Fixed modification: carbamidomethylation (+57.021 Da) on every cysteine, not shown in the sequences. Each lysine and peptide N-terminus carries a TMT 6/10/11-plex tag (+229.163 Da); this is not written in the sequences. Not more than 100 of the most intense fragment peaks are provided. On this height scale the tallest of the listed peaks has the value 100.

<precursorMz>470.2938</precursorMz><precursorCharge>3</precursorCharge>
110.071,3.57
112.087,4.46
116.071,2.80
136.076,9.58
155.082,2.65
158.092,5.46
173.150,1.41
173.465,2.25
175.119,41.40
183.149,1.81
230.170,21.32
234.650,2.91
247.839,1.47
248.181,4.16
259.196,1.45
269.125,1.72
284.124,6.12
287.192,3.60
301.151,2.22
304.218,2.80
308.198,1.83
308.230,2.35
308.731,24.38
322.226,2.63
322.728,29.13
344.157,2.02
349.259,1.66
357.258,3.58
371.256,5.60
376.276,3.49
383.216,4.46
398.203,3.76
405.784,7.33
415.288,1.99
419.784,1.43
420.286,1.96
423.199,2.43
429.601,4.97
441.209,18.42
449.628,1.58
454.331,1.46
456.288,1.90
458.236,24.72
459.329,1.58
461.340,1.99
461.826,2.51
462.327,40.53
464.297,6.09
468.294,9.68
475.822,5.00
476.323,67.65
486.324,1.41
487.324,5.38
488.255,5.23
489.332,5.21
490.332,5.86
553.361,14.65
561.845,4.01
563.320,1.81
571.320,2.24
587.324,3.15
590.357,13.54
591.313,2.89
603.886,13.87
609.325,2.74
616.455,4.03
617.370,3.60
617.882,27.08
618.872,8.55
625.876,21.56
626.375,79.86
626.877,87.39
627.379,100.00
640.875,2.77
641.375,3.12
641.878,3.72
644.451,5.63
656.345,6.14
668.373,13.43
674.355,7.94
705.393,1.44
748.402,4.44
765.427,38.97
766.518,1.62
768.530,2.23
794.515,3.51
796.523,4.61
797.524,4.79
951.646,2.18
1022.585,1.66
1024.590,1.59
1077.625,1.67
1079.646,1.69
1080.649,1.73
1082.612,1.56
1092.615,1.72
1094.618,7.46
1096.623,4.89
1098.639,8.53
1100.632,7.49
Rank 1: GKPPLPGER - 99%
Modifications: only the fixed ones
Chemical formula: C58[13C]8H111N15[15N]2O16
Matched intensity: 37%
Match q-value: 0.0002
Source protein: Small ribosomal subunit protein mS29 (CTHT_0057250, G0SCH5)
Protein positions: 87-95
Protein's organism: Chaetomium thermophilum
Observed mass: 1407.860 Da
Residues the ladder does not order: P6-G7
Peak annotations:
mz,ion
112.09,imm R-NH3
158.09,y1-NH3
175.12,y1
230.17,cleaved tag
259.20,a1
284.12,internal PGE
287.19,b1
308.20,internal PPL
322.73,b2 2+
344.16,y3-NH3
371.26,b3 2+
383.22,y7 2+
419.78,b4 2+
441.21,y4-NH3
458.24,y4
476.32,b5 2+
553.36,b7 2+
561.85,y8 2+
571.32,y5
591.31,internal PPLPGE
616.46,a2
617.88,b8 2+
644.45,b2
668.37,y6
748.40,y7-NH3
765.43,y7
951.65,b5

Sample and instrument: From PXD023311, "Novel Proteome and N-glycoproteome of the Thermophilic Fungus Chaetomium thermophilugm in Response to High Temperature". Taxonomy: Thermochaetoides thermophila. Recorded for this sample: strain: CGMCC 3.17990; material: mycelium; medium: CCM medium; time: 3 days growth; temperature: 30, 50 and 55 °C mixed in one TMT set; fraction: 15. The protease used was trypsin. The instrument was Q Exactive Plus, and the fragmentation method was HCD.